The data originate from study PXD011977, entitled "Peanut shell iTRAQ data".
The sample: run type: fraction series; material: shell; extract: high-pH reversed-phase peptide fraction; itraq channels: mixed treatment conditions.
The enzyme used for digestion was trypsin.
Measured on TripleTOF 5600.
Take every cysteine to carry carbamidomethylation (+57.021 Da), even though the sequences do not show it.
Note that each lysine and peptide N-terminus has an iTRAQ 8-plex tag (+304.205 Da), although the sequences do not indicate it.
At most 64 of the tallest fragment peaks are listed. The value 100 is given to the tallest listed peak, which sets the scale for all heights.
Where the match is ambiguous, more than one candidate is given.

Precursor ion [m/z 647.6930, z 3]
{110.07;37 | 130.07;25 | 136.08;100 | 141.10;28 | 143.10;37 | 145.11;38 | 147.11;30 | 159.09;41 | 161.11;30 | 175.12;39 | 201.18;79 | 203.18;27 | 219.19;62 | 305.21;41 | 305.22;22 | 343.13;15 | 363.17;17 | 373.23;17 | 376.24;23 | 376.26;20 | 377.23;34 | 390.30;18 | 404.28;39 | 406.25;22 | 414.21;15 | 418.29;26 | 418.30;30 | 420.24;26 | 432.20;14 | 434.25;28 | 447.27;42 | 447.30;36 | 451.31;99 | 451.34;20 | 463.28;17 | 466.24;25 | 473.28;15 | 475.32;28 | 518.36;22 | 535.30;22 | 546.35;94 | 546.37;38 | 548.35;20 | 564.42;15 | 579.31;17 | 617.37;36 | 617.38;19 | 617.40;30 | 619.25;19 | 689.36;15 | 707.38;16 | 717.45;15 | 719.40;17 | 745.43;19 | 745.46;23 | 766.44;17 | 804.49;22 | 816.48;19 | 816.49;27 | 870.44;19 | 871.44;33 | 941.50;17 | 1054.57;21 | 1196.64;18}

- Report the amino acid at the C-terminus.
  R, arginine.

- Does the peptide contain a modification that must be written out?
  Negative.

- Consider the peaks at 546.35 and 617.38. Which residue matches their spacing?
  Measured gap 71.03 versus residue mass 71.04: a match to alanine (A).

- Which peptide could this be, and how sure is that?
  AAVAQAALAYQLYQR
Conf.: 99%
Other candidates: none in contention

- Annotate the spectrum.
  Imm-Y at 136.08, y1 at 175.12, y3 at 466.24, a3 at 518.36, b3 at 546.35, y4 at 579.31, b4 at 617.38, y5 at 707.38, a5 at 717.45, b5 at 745.46, b6 at 816.49, y6 at 870.44, y7 at 941.50, y8 at 1054.57, y10 at 1196.64

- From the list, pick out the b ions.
  b3, b4, b5 and b6.